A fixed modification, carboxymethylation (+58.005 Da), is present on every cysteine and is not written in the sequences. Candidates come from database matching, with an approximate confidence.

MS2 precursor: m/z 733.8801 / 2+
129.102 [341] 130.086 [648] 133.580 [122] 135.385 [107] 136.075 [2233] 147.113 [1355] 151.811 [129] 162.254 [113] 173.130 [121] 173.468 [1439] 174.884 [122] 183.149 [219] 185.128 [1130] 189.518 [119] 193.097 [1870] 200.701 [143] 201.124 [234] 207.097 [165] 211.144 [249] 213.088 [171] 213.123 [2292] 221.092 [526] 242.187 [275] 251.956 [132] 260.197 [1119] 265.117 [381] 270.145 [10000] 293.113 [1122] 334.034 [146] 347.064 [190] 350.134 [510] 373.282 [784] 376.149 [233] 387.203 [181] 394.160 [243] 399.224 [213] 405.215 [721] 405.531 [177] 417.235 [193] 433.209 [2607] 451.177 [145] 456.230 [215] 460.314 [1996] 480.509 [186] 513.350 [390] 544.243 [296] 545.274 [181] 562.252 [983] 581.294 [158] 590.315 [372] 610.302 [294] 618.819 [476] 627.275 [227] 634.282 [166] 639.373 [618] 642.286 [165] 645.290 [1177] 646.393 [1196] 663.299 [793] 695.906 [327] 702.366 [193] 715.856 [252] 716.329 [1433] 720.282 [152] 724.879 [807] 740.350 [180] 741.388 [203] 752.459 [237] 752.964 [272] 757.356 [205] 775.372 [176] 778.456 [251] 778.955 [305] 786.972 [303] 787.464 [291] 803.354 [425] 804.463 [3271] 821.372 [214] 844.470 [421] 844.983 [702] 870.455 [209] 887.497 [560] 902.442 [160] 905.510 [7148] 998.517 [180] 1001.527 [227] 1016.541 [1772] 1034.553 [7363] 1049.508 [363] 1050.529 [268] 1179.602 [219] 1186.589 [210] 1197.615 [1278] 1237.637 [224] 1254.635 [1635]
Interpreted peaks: {"y1": 147.113, "y2": 260.197, "y3": 373.282, "y4": 460.314, "y5": 646.393, "y7": 804.463, "y8": 905.510, "y9": 1034.553, "y10": 1197.615, "y11": 1254.635, "b2": 213.123, "b3": 270.145, "b4": 433.209, "b5": 562.252, "b6": 663.299, "b8": 821.372, "y1-H2O": 129.102, "y1-NH3": 130.086, "y2-H2O": 242.187, "y8-H2O": 887.497, "y9-H2O": 1016.541, "y10-H2O": 1179.602, "y11-H2O²⁺": 618.819, "b5-H2O": 544.243, "b6-H2O": 645.290, "b7-H2O": 716.329, "b8-H2O": 803.354, "a2": 185.128, "a4": 405.215, "prec-H2O²⁺": 724.879, "internal SL-CO": 173.130, "internal GY-CO": 193.097, "internal SL": 201.124, "internal GY": 221.092, "internal YE-CO": 265.117, "internal YE": 293.113, "internal GYE": 350.134, "internal YET-H2O": 376.149, "internal WSL": 387.203, "internal YET": 394.160, "imm Y": 136.075}
Potential peptides:
1. [Formyl]-ALGYETASWSLIK (90%)
Molecular formula: C68H103N15O21
Calculated mass: 1465.7453 Da
Mass error: +0.2 ppm
Bond coverage: 10 of 12
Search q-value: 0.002
From protein: BPI fold containing family B member 1 (BPIFB1, A0A4X1T1S8)
Species: Sus scrofa
Observed mass: 1465.746 Da
Residues the ladder does not order: A1-L2, A7-S8

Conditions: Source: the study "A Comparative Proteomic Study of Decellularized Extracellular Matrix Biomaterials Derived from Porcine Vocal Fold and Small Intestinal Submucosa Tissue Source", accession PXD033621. Taxon: Sus scrofa. Recorded for this sample: material: vocal fold; treatment: decellularized. The digest was prepared with trypsin. What were the spectra measured on? Orbitrap Fusion.